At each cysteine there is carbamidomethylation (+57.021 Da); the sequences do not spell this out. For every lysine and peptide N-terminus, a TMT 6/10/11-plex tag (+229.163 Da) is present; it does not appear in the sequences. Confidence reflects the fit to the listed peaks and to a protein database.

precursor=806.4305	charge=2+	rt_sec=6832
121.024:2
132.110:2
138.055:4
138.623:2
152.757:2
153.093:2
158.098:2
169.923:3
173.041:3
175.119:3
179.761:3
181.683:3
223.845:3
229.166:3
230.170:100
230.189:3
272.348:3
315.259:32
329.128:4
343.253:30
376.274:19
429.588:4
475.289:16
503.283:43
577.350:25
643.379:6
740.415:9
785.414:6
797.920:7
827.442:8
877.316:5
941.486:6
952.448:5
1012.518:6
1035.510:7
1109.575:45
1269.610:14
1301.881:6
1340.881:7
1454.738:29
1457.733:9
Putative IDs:
1) LCPANSYSNK	0.99
Mods: only the fixed ones
Formula: C64[13C]8H116N16[15N]2O21S
Monoisotopic mass: 1610.8492 Da
Error: -1.7 ppm
Cleavages seen: 8 of 9
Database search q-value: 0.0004
From protein: Endosome/lysosome-associated apoptosis and autophagy regulator 1 (ELAPOR1, Q6UXG2)
Residues: 294-303
Organism: Homo sapiens
Precursor neutral mass: 1610.846 Da
Order not fixed by the main ion series: S8-N9
Fragment assignments: 230.170: whole tag; 315.259: a1; 329.128: int(CPA); 343.253: b1; 376.274: y1; 475.289: a2; 503.283: b2; 577.350: y3; 740.415: y4; 785.414: b5; 797.920: prec-NH3++; 827.442: y5; 941.486: y6; 1012.518: y7; 1035.510: b7; 1109.575: y8; 1269.610: y9

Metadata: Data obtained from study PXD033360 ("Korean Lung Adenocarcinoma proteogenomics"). The biological source of the sample is Homo sapiens. Conditions of this sample: material: lung tissue; clinical group: never-smoker lung adenocarcinoma without EGFR or ALK alteration; extract: tryptic peptides, high-pH reversed-phase fraction, global proteome; fraction: 13. Protein cleavage by trypsin. Tandem mass spectra were obtained on Q Exactive by means of HCD fragmentation.